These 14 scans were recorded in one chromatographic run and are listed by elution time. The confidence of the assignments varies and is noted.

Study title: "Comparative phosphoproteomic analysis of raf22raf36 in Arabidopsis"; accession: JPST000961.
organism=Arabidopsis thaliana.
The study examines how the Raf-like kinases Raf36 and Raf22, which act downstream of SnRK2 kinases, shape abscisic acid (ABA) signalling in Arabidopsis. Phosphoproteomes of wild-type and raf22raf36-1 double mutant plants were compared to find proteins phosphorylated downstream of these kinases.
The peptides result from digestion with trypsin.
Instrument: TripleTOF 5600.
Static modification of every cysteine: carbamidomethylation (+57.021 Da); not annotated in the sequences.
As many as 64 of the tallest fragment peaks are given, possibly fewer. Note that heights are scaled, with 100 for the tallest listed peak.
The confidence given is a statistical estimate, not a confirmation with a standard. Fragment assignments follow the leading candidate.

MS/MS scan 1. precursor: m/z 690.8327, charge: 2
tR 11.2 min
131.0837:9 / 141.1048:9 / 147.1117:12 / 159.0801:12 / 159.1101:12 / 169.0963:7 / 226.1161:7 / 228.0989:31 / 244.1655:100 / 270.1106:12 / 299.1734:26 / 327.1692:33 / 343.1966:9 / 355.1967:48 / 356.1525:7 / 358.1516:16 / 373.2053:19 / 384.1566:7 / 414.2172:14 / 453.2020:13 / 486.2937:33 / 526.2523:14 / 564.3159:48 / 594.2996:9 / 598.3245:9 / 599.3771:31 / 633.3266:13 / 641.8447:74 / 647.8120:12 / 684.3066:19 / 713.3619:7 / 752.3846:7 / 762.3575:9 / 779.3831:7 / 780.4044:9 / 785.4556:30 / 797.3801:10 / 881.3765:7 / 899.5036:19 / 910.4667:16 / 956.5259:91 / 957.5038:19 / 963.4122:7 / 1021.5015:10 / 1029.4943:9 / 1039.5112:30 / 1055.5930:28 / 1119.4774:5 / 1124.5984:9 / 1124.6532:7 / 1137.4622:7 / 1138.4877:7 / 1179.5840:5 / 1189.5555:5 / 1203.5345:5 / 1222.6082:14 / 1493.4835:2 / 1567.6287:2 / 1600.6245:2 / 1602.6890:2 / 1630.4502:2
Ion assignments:
  147.1117 y1
  244.1655 y2
  373.2053 y3
  486.2937 y4
  599.3771 y5
  785.4556 y6
  899.5036 y7
  956.5259 y8
  1055.5930 y9
  1222.6082 y10
  355.1967 y3-18
  1124.5984 y10-98
  598.3245 y11-98(2+)
  228.0989 b3-98
  327.1692 b4-98
  684.3066 b7-98
  797.3801 b8-98
  910.4667 b9-98
  1039.5112 b10-98
  1119.4774 b10-18
  131.0837 a2
  641.8447 prec-98(2+)
  358.1516 int. GNW
  414.2172 int. NWI
Peptide call: SAS[+79.9663]VGNWILEPK
ID confidence: very likely, 95%
Other possibilities: none
Elemental formula: C59H94N15O21P
Organism: Arabidopsis thaliana
Stretches of unproven order: S1-A2

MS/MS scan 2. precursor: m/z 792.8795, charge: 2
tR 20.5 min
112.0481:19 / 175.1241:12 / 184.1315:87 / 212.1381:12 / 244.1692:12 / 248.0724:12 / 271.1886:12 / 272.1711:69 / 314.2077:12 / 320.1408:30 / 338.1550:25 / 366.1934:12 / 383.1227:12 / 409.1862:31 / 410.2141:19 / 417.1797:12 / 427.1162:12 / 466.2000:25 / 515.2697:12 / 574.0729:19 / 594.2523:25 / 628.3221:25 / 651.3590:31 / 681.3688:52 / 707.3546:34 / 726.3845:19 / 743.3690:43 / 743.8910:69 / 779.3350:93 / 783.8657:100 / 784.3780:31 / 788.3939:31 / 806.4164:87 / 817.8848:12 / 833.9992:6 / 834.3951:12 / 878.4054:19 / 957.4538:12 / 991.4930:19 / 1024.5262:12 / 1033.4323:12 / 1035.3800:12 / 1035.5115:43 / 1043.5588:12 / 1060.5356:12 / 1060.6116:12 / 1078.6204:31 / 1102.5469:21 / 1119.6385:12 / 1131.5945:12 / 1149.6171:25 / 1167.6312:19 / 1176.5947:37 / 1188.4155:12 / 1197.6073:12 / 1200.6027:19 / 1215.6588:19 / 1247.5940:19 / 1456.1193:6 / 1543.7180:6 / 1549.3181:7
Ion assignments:
  272.1711 y2
  779.3350 y7
  878.4054 y8
  991.4930 y9
  1176.5947 y11
  1247.5940 y12
  409.1862 b4
  466.2000 b5
  594.2523 b6
  707.3546 b7
  806.4164 b8
  681.3688 y7-98
  1102.5469 y10-17
  1078.6204 y11-98
  1149.6171 y12-98
  320.1408 b3-18
  788.3939 b8-18
  743.8910 prec-98(2+)
  783.8657 prec-18(2+)
  784.3780 prec-17(2+)
Peptide call: EAHAGQLVPVGSS[+79.9663]PR
ID confidence: very likely, 90%
Other possibilities: EAHAGQLVPVGS[+79.9663]SPR (long shot, 5%)
The fragments leave the site open.
Elemental formula: C64H106N21O24P
Stretches of unproven order: E1-H3, P9-S13, P14-R15

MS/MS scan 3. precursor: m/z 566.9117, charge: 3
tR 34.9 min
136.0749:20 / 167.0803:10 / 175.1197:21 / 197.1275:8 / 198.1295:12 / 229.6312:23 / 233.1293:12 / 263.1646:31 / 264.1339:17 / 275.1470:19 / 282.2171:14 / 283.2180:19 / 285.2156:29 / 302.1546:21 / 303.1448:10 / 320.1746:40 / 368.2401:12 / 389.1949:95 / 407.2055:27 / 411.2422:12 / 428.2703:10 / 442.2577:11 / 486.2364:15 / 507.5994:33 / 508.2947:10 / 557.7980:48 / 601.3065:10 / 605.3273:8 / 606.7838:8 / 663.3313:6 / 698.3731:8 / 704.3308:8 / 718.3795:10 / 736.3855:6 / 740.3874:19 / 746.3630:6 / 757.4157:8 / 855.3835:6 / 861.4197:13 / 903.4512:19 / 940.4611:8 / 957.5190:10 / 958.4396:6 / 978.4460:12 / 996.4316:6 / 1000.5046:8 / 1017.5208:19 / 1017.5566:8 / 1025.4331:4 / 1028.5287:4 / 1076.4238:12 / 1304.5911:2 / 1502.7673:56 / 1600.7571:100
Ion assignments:
  175.1197 y1
  428.2703 y3
  263.1646 y4(2+)
  855.3835 y6
  606.7838 y9(2+)
  320.1746 b2
  411.2422 y3-17
  508.2947 y4-17
  757.4157 y6-98
  1017.5208 y8-98
  557.7980 y9-98(2+)
  303.1448 b2-17
  389.1949 b3-98
  486.2364 b4-98
  746.3630 b6-98
  1076.4238 b8-98
  136.0749 Y immonium
Peptide call: RYS[+79.9663]PPYYS[+79.9663]PPRR
ID confidence: near certain, 98%
Other possibilities: none
Elemental formula: C71H105N21O24P2
Stretches of unproven order: R1-Y2, P4-Y6, Y7-S8, P10-R11

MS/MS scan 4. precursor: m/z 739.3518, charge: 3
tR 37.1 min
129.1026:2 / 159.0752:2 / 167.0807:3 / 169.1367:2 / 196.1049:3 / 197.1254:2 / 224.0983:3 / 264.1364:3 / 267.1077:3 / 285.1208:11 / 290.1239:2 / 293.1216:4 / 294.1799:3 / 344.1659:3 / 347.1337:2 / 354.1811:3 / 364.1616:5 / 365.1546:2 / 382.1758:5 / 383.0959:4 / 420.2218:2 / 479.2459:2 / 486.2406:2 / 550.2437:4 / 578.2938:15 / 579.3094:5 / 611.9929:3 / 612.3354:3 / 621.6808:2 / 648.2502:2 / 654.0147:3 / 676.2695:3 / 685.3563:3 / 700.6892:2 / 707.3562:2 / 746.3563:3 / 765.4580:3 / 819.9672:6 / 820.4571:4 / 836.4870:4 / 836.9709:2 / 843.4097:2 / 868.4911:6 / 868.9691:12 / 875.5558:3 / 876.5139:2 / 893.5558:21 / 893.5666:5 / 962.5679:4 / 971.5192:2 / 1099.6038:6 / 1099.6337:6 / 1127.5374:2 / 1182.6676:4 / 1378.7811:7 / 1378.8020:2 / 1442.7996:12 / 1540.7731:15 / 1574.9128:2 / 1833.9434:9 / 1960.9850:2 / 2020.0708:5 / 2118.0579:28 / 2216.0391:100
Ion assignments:
  893.5558 y8
  1540.7731 y13
  1833.9434 y16
  159.0752 b2
  383.0959 b4
  676.2695 b7
  129.1026 y1-18
  1099.6337 y10-98
  1442.7996 y13-98
  819.9672 y15-98(2+)
  868.4911 y16-98(2+)
  285.1208 b4-98
  382.1758 b5-98
  578.2938 b7-98
  2216.0391 prec
  294.1799 int. PPV
  344.1659 int. PVM[+15.9949]
Peptide call: ASGS[+79.9663]PPVPVM[+15.9949]HS[+79.9663]PPRPVTVK
ID confidence: very likely, 85%
Other possibilities: none
Elemental formula: C91H152N26O32P2S
Stretches of unproven order: A1-S2, G3-S4, P5-V7, P8-S12, P13-K20

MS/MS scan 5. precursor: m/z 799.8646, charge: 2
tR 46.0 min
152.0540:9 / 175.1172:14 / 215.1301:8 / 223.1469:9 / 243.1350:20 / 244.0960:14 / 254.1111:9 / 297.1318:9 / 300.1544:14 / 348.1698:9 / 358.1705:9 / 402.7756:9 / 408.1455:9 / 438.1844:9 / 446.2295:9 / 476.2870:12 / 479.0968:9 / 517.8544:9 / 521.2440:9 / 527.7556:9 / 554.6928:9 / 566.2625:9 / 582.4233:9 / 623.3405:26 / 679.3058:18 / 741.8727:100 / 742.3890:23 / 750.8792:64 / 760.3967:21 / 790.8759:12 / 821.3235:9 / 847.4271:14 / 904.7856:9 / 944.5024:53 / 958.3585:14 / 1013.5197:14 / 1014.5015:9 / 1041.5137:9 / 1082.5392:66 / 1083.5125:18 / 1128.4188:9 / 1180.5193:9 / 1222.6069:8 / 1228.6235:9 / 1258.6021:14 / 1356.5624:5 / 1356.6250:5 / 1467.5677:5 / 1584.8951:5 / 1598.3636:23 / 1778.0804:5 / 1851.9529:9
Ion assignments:
  175.1172 y1
  476.2870 y4
  623.3405 y5
  760.3967 y6
  847.4271 y7
  944.5024 y8
  1356.5624 y12
  243.1350 b2
  300.1544 b3
  742.3890 y6-18
  1013.5197 y9-98
  1180.5193 y10-18
  1258.6021 y12-98
  821.3235 b8-18
  958.3585 b9-18
  750.8792 prec-98(2+)
Peptide call: LEGTSS[+79.9663]PSHFTSLR
ID confidence: very likely, 90%
Other possibilities: LEGTS[+79.9663]SPSHFTSLR (long shot, 5%)
The fragments leave the site open.
Elemental formula: C65H104N19O26P
Stretches of unproven order: L1-E2, T4-S6, T11-L13

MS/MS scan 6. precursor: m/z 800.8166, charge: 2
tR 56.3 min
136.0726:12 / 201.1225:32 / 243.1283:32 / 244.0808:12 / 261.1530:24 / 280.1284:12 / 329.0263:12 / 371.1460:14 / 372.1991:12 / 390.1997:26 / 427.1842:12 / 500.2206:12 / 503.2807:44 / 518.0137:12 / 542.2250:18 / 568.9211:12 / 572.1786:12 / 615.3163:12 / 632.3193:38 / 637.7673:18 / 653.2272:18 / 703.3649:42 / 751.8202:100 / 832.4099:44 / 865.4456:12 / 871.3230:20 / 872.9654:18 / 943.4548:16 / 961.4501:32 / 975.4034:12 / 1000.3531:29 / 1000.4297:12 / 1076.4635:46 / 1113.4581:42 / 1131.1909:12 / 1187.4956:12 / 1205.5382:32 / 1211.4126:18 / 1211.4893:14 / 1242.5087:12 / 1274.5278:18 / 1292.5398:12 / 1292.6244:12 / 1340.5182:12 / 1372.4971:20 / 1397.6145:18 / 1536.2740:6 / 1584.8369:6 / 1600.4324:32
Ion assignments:
  261.1530 y2
  390.1997 y3
  503.2807 y4
  632.3193 y5
  703.3649 y6
  832.4099 y7
  961.4501 y8
  1076.4635 y9
  1205.5382 y10
  1372.4971 y11
  1211.4126 b10
  943.4548 y8-18
  1187.4956 y10-18
  1274.5278 y11-98
  637.7673 y11-98(2+)
  427.1842 b4-98
  871.3230 b8-98
  1113.4581 b10-98
  1242.5087 b11-98
  201.1225 a2
  751.8202 prec-98(2+)
Peptide call: DLS[+79.9663]EDEEAEIENK
ID confidence: near certain, 99%
Other possibilities: none
Elemental formula: C61H98N15O33P
Stretches of unproven order: D1-L2, N12-K13

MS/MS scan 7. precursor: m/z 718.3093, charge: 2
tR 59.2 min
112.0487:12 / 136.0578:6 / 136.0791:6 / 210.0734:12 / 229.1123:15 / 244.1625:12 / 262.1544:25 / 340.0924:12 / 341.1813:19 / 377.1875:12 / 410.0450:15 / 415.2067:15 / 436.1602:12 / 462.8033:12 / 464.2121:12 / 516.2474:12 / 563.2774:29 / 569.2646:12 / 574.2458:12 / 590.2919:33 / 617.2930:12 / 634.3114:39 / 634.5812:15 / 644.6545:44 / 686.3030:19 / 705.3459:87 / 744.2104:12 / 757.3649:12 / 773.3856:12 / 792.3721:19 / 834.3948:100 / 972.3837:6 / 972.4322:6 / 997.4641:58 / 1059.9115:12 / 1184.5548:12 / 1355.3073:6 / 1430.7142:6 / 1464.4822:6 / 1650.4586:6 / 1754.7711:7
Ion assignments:
  262.1544 y2
  464.2121 y4
  563.2774 y5
  634.3114 y6
  705.3459 y7
  834.3948 y8
  997.4641 y9
  617.2930 y6-17
  590.2919 y11-98(2+)
  341.1813 b4-98
Peptide call: ASS[+79.9663]LYEAAVSDSR
ID confidence: toss-up, 60%
Other possibilities: AS[+79.9663]SLYEAAVSDSR (long shot, 35%)
The fragments leave the site open.

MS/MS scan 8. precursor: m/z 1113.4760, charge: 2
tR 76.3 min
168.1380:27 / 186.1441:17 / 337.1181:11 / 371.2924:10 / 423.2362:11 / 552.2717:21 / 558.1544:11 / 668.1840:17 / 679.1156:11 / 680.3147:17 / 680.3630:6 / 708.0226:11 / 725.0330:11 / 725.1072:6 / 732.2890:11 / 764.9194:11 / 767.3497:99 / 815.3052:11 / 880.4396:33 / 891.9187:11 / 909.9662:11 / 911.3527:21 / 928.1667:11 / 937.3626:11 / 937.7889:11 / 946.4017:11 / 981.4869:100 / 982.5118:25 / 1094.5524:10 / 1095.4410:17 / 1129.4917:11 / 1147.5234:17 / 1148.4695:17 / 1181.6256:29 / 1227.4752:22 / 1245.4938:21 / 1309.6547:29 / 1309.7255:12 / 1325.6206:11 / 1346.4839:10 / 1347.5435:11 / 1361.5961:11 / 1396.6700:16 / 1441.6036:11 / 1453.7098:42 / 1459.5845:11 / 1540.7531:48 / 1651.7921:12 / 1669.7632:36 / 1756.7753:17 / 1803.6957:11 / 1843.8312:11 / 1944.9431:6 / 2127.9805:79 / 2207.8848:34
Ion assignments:
  552.2717 y4
  680.3147 y5
  767.3497 y6
  880.4396 y7
  981.4869 y8
  1094.5524 y9
  1181.6256 y10
  1309.6547 y11
  1396.6700 y12
  1453.7098 y13
  1540.7531 y14
  1669.7632 y15
  1756.7753 y16
  1843.8312 y17
  1346.4839 b13
  1459.5845 b14
  1803.6957 b17
  1651.7921 y15-18
  668.1840 b6-18
  732.2890 b8-98
  1227.4752 b12-18
  1361.5961 b14-98
  1441.6036 b14-18
Peptide call: NS[+79.9663]TSSESGSQSITLSQEEFK
ID confidence: toss-up, 60%
Other possibilities: NST[+79.9663]SSESGSQSITLSQEEFK (long shot, 25%); NSTS[+79.9663]SESGSQSITLSQEEFK (long shot, 10%)
The fragments leave the site open.

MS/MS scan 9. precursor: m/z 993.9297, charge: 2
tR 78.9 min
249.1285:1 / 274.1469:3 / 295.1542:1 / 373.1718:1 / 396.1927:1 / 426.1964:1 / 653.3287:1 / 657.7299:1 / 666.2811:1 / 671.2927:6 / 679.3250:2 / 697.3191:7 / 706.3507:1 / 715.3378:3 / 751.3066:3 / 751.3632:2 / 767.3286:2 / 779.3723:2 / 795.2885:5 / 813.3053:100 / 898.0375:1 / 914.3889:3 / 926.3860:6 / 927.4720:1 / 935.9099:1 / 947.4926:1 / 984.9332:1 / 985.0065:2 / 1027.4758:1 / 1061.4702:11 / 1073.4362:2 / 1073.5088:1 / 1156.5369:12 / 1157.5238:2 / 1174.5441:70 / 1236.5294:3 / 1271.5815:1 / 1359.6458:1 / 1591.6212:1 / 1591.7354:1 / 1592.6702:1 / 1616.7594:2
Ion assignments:
  813.3053 y8
  926.3860 y9
  1073.4362 y10
  1236.5294 y11
  396.1927 b3
  914.3889 b7
  1061.4702 b8
  1174.5441 b9
  1271.5815 b10
  715.3378 y8-98
  795.2885 y8-18
  1156.5369 b9-18
  984.9332 prec-18(2+)
  373.1718 int. PSST
  666.2811 int. PEEYF
Peptide call: FFTPEEYFIPSSTS[+79.9663]PGT
ID confidence: likely, 70%
Other possibilities: FFTPEEYFIPSST[+79.9663]SPGT (long shot, 5%); FFTPEEYFIPSSTSPGT[+79.9663] (long shot, 5%)
The fragments leave the site open.

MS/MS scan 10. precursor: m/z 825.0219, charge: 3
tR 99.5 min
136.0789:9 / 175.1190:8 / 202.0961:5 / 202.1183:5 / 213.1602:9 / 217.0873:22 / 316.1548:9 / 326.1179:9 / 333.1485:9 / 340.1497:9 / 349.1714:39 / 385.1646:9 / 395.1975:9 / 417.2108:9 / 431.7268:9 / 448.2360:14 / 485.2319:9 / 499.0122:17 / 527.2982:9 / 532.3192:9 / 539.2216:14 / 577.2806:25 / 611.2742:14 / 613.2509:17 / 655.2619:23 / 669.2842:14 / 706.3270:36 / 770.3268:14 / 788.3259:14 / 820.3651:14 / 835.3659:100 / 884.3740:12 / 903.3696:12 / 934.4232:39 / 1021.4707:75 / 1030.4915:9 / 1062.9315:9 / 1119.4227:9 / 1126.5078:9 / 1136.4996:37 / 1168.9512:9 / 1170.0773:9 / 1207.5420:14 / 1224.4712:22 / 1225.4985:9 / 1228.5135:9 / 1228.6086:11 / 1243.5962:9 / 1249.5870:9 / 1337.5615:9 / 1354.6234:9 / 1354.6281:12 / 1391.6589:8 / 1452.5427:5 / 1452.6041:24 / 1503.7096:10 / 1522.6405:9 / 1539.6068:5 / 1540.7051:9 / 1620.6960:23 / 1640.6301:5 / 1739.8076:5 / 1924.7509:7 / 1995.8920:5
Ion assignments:
  349.1714 y3
  448.2360 y4
  577.2806 y5
  706.3270 y6
  835.3659 y7
  934.4232 y8
  1021.4707 y9
  1136.4996 y10
  1249.5870 y11
  316.1548 b3
  1224.4712 b10
  1337.5615 b11
  669.2842 b11(2+)
  1452.6041 b12
  1539.6068 b13
  770.3268 b13(2+)
  884.3740 b15(2+)
  1062.9315 b18(2+)
  385.1646 b4-98
  611.2742 b6-98
  539.2216 b9-18(2+)
  1126.5078 b10-98
  1354.6234 b12-98
  1540.7051 b14-98
  1620.6960 b14-18
Peptide call: SEVS[+79.9663]PERETELDSVEEEVDSK
ID confidence: very likely, 95%
Other possibilities: none
Elemental formula: C97H158N25O48P
Stretches of unproven order: S1-V3, S4-E10, D19-K21

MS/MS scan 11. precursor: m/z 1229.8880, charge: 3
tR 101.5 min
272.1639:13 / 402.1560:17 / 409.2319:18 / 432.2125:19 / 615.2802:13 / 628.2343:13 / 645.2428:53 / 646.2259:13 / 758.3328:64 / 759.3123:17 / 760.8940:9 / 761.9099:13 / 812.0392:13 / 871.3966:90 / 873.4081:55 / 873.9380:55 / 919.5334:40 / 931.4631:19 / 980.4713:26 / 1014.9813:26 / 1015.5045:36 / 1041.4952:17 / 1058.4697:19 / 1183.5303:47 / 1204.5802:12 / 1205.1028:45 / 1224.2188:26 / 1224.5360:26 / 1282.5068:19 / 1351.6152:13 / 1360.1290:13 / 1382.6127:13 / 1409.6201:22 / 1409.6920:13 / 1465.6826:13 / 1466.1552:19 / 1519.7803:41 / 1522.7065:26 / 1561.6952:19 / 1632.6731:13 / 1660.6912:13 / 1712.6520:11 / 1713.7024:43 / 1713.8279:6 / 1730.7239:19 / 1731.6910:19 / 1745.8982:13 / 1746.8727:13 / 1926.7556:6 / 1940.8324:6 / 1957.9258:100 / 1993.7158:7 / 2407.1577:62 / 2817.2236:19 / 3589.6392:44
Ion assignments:
  409.2319 y3
  1519.7803 y14
  1957.9258 y18
  1014.9813 y19(2+)
  2407.1577 y23
  1351.6152 y25(2+)
  2817.2236 y26
  1465.6826 y27(2+)
  402.1560 b3
  645.2428 b5
  758.3328 b6
  871.3966 b7
  1730.7239 b15
  1360.1290 y26-98(2+)
  1183.5303 b10-98
  1561.6952 b14-98
  1713.7024 b15-17
  1224.2188 prec-17(3+)
Peptide call: [+42.0106]-TEEQDLIDQS[+79.9663]PPPSAPDPEPNSSTNPNSVIHPR
ID confidence: very likely, 85%
Other possibilities: none
Elemental formula: C152H236N43O62P
Stretches of unproven order: T1-E3, Q4-D5, Q9-S10, P11-S14, P16-E19, P20-I30, H31-R33

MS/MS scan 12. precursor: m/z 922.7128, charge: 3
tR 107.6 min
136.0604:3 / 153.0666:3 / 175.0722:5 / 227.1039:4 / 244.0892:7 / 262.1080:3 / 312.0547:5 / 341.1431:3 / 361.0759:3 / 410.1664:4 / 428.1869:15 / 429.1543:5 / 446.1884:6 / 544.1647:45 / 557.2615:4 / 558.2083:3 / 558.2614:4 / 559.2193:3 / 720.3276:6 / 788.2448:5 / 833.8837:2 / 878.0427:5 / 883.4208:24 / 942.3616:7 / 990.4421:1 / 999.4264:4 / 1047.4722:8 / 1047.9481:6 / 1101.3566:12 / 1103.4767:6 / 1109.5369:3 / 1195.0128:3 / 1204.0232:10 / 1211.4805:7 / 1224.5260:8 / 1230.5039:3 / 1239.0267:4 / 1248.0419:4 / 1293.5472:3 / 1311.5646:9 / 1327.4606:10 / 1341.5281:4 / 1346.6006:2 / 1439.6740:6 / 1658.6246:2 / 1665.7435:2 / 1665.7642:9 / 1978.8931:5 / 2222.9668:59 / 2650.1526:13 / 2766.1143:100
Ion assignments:
  544.1647 y5
  788.2448 y7
  1101.3566 y10
  1327.4606 y12
  942.3616 y17(2+)
  883.4208 b8
  1224.5260 b11
  1311.5646 b12
  1439.6740 b13
  720.3276 b13(2+)
  1665.7642 b15
  1978.8931 b18
  1047.4722 b19(2+)
  2222.9668 b20
  1204.0232 b22(2+)
  175.0722 y2-98
  262.1080 y3-98
  446.1884 y5-98
  1293.5472 b12-18
  1103.4767 b20-17(2+)
  1195.0128 b22-18(2+)
  1239.0267 b23-17(2+)
  2766.1143 prec
  227.1039 int. EP
  557.2615 int. PEDSK
  558.2083 int. PSEDE
Peptide call: KPNPSETEPEDSKPEPSEDEPSSS[+79.9663]S
ID confidence: likely, 65%
Other possibilities: KPNPSETEPEDSKPEPSEDEPSSSS[+79.9663] (long shot, 10%); KPNPSETEPEDSKPEPSEDEPSS[+79.9663]SS (long shot, 10%)
The fragments leave the site open.
Organism: Arabidopsis thaliana

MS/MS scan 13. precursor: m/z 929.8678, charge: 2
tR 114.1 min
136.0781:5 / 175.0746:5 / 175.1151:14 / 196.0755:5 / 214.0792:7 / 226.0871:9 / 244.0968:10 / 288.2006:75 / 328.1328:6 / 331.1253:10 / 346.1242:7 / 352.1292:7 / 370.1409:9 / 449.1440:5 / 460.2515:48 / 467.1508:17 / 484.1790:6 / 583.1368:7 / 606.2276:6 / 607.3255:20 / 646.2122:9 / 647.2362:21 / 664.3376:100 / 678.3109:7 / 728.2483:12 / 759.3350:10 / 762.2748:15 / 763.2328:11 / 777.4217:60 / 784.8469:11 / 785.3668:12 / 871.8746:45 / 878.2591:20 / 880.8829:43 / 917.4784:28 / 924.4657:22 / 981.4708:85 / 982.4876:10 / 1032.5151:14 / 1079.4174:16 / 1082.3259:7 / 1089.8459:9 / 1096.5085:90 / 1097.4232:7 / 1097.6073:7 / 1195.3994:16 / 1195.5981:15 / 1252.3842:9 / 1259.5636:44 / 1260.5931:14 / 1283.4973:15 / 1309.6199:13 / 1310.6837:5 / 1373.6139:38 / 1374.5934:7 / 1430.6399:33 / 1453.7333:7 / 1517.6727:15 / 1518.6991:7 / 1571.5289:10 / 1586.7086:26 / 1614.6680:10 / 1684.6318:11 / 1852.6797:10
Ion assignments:
  288.2006 y2
  460.2515 y4
  607.3255 y5
  664.3376 y6
  777.4217 y7
  924.4657 y8
  981.4708 y9
  1096.5085 y10
  1259.5636 y11
  1373.6139 y12
  1430.6399 y13
  1517.6727 y14
  759.3350 y14(2+)
  175.0746 b2
  763.2328 b7
  878.2591 b8
  1082.3259 b10
  1195.3994 b11
  1571.5289 b15
  1684.6318 b16
  917.4784 y9-64
  1032.5151 y10-64
  1309.6199 y12-64
  678.3109 y12-18(2+)
  1586.7086 y15-98
  244.0968 b3-98
  331.1253 b4-98
  583.1368 b6-17
  1097.4232 b11-98
  880.8829 prec-98(2+)
  136.0781 Y immonium
Peptide call: SSS[+79.9663]SGNYDGM[+15.9949]LGFGDLR
ID confidence: likely, 65%
Other possibilities: SS[+79.9663]SSGNYDGM[+15.9949]LGFGDLR (long shot, 15%); S[+79.9663]SSSGNYDGM[+15.9949]LGFGDLR (long shot, 15%)
The fragments leave the site open.

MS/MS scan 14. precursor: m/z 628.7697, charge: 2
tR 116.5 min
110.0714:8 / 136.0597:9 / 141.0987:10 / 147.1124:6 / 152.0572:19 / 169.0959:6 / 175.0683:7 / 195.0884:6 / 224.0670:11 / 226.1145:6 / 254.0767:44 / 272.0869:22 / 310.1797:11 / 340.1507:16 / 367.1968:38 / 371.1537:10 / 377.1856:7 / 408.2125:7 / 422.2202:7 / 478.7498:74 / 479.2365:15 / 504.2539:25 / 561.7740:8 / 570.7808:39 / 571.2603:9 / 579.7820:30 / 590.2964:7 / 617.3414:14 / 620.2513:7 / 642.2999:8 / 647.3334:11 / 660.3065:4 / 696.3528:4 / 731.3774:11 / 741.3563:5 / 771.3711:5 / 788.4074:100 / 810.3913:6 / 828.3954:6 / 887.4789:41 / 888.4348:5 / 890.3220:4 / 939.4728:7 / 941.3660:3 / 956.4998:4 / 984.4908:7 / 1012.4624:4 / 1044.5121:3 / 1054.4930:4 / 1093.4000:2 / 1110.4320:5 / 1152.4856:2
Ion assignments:
  147.1124 y1
  310.1797 y2
  367.1968 y3
  504.2539 y4
  617.3414 y5
  731.3774 y6
  788.4074 y7
  887.4789 y8
  571.2603 y10(2+)
  1110.4320 b10
  771.3711 y7-17
  956.4998 y9-98
  478.7498 y9-98(2+)
  272.0869 b3-98
  371.1537 b4-98
  1012.4624 b10-98
  1093.4000 b10-17
  175.0683 a2
  579.7820 prec-98(2+)
  620.2513 prec-17(2+)
  195.0884 int. HG
  110.0714 H immonium
Peptide call: DSS[+79.9663]VGNLHGYK
ID confidence: likely, 80%
Other possibilities: DS[+79.9663]SVGNLHGYK (long shot, 15%)
The fragments leave the site open.